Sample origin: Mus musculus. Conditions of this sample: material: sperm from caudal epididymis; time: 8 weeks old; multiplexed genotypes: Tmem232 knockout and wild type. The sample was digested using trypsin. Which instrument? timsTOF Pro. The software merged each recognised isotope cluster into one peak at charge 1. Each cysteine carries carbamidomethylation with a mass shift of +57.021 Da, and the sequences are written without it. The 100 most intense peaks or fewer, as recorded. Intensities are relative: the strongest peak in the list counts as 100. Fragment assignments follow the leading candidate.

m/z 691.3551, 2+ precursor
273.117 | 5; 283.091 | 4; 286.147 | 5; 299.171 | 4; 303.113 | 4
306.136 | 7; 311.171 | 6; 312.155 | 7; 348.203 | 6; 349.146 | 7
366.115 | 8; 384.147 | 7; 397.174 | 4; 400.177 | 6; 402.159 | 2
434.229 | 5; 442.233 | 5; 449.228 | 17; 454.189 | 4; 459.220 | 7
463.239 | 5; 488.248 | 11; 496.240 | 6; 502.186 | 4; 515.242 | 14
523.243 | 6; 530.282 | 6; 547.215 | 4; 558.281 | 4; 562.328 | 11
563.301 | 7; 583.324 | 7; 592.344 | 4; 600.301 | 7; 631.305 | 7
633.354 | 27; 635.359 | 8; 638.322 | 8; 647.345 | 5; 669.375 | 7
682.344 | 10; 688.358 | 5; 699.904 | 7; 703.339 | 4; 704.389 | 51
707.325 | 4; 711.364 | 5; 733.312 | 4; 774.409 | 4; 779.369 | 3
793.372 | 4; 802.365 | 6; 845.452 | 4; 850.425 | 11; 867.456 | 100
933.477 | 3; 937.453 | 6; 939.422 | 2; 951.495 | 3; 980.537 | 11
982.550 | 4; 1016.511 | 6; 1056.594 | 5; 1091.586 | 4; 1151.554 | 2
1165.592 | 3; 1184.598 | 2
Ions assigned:
| m/z | ion |
|---|---|
| 449.23 | y3 |
| 562.33 | y4 |
| 633.35 | y5 |
| 704.39 | y6 |
| 867.46 | y7 |
| 434.23 | y7²⁺ |
| 980.54 | y8 |
| 583.32 | y10²⁺ |
| 402.16 | b4 |
| 515.24 | b5 |
| 933.48 | b9 |
| 850.43 | y7-NH3 |
| 1091.59 | y9-NH3 |
| 384.15 | b4-H2O |
| 802.37 | b8-H2O |
| 682.34 | prec-H2O²⁺ |
| 299.17 | int(GQL) |
Best candidate: DTGQLYAALHHR
Estimated confidence: 99%
Chemical formula: C60H92N20O18; Calculated mass: 1380.6898 Da; Cleavages seen: 7 of 11; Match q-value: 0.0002; Taxon: Mus musculus; Observed mass: 1380.696 Da; Residues the ladder does not order: D1-T2, G3-Q4, H10-R12